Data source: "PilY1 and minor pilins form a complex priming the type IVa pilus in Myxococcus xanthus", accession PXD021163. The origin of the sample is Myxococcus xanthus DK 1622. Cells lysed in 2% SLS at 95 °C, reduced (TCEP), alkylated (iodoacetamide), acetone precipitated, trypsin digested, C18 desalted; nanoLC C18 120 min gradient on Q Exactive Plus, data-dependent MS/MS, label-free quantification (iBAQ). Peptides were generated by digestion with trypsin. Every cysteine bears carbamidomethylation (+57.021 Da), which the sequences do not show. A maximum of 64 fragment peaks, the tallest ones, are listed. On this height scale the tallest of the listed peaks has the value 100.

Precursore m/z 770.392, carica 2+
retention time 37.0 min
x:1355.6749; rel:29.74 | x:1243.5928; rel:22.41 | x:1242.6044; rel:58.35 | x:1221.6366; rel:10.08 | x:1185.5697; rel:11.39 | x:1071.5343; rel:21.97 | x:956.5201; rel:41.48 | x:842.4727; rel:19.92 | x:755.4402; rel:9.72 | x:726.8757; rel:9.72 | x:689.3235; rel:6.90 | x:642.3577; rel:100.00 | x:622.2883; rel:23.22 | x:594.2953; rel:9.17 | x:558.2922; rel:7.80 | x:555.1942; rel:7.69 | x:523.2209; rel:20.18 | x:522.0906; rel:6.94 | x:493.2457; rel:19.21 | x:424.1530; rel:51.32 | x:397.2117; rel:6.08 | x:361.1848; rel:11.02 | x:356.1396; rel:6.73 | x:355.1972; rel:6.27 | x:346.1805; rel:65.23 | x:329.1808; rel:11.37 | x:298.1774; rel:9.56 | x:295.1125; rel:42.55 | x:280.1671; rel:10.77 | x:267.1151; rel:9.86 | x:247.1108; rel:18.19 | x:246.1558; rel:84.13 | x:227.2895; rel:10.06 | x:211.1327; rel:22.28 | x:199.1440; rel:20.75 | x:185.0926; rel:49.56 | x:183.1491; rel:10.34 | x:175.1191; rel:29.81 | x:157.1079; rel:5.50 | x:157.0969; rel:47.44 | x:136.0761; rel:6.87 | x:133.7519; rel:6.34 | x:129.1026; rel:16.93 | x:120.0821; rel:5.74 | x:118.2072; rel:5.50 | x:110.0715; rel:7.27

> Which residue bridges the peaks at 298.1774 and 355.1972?
It works out to 57.0198, which fits glycine (G) (residue mass 57.0215).

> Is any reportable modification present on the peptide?
Nope.

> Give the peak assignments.
- y1+ +R, 175.1191
- y2+ +A, 246.1558
- y3+ +D, 361.1848
- y6+ +PAL, 642.3577
- y7+ +L, 755.4402
- y8+ +S, 842.4727
- y9+ +N, 956.5201
- y10+ +D, 1071.5343
- y12+ +GN, 1242.6044
- y13+ +L, 1355.6749
- y14++ +P, 726.8757
- b2+ +SP, 185.0926
- b3+ +L, 298.1774
- b4+ +G, 355.1972
- y1-H2O+, 157.1079
- b3-H2O+, 280.1671
- a2+, 157.0969

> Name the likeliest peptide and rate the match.
SPLGNDNSLPALDAR [0.99]

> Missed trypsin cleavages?
The peptide contains none.

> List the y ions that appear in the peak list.
y1, y2, y3, y6, y7, y8, y9, y10, y12, y13 and y14.

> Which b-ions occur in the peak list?
b2, b3 and b4.